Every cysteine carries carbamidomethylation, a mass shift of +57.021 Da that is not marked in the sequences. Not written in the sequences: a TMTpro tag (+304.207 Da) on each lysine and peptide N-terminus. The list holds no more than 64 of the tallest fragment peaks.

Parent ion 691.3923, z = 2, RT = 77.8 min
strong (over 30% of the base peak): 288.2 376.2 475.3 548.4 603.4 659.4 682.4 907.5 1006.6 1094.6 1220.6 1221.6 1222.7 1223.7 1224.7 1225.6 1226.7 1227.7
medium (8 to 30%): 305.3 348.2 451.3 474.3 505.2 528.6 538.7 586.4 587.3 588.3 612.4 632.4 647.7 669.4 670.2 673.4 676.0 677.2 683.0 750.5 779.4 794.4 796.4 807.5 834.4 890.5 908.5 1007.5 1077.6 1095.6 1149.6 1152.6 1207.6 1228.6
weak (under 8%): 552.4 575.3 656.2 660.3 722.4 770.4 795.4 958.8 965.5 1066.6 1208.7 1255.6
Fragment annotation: y2 288.2 | y4 474.3 | y5 575.3 | y6 632.4 | y7 779.4 | y8 907.5 | y9 1006.6 | b1 376.2 | b2 475.3 | b3 603.4 | b4 750.5 | b5 807.5 | b7 965.5 | b8 1094.6 | b9 1207.6 | b3-17 586.4 | b8-17 1077.6 | a1 348.2 | a4 722.4 | a8 1066.6 | b6-18 or y8-17 890.5 | parent-18^2 682.4 | y9+i 1007.5 | b8+i 1095.6 | b9+i 1208.7
First choice: AVQFGTGELR [secure, 99%]
Molecular formula: C55[13C]7H101N15[15N]2O18 | Theoretical neutral mass: 1380.7686 Da | Mass error: +1.0 ppm | Bond coverage: 9 of 9 | Protein: KIF-binding protein (Kifbp, Q4G074) | Order taken from the database: none

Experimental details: Origin (species): Rattus norvegicus. The digest was prepared with trypsin. The fragmentation method was CID, and the measurements were made on Orbitrap Fusion Lumos. The fragment scans are low resolution (about ±0.5 m/z).